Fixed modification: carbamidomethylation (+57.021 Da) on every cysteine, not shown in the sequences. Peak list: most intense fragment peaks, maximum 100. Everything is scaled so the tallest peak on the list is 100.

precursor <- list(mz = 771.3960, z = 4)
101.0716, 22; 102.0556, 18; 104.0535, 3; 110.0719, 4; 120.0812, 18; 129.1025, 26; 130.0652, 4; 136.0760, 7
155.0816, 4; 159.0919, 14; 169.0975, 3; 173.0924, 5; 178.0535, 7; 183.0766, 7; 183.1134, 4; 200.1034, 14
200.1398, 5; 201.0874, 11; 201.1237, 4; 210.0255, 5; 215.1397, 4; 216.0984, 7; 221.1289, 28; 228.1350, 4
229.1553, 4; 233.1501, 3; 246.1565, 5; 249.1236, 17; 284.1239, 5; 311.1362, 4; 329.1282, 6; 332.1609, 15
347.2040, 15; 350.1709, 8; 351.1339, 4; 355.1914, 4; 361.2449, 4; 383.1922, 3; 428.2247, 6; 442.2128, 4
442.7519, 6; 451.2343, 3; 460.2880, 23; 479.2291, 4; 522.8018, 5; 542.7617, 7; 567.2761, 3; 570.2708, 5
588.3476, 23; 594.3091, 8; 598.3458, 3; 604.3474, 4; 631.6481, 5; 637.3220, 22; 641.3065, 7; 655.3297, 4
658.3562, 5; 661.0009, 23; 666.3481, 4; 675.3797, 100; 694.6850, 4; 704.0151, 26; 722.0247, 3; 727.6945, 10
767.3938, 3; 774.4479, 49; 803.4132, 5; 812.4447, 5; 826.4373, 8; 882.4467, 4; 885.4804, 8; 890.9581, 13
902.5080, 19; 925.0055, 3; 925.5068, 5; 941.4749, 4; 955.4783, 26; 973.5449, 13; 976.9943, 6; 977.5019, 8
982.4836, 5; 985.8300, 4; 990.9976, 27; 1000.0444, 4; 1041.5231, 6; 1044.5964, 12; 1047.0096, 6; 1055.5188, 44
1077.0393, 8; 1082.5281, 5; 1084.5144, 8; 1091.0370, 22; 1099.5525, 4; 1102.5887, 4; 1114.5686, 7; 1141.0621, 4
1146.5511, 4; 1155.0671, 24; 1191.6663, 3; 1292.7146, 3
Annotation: 101.0716 [imm Q], 102.0556 [imm E], 173.0924 [int(EA-28)], 183.0766 [int(EA-18)], 200.1034 [int(AQ)], 200.1398 [int(QV-28)], 201.0874 [int(EA)], 215.1397 [int(LT)], 216.0984 [int(SQ)], 228.1350 [int(QV)], 246.1565 [y2], 347.2040 [y3], 355.1914 [b6-17^2+], 428.2247 [b7^2+], 442.7519 [y8-18^2+], 460.2880 [y4], 542.7617 [b10^2+], 588.3476 [y5], 594.3091 [b16^3+], 598.3458 [b5], 637.3220 [b17^3+], 658.3562 [y6-17], 661.0009 [b18^3+], 675.3797 [y6], 704.0151 [b19^3+], 727.6945 [b20^3+], 774.4479 [y7], 826.4373 [b15^2+], 882.4467 [b16-17^2+], 885.4804 [y8-17], 890.9581 [b16^2+], 902.5080 [y8], 955.4783 [b17^2+], 973.5449 [y9], 982.4836 [b18-17^2+], 990.9976 [b18^2+], 1047.0096 [b19-17^2+], 1055.5188 [b19^2+], 1082.5281 [b20-17^2+], 1084.5144 [b10], 1091.0370 [b20^2+], 1102.5887 [y10], 1114.5686 [y21^2+], 1146.5511 [b21-17^2+], 1155.0671 [b21^2+]
ID: KNRAQQEGGDLGRQLEEAEAQVSQLTRA (99%)
Modified residues: none; Molecular formula: C125H212N44O47; Precursor neutral mass: 3081.555 Da; Residues the ladder does not order: K1-Q5, Q6-E7, G8-D10, L11-L15, R27-A28

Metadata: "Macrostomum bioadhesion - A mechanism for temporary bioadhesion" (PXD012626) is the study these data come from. The specimen is from Macrostomum lignano. Recorded for this sample: strain: DV1; material: tail tissue; extract: deglycosylated. Peptides were produced with Lys-N as the protease. Run on Q Exactive, fragmented with HCD.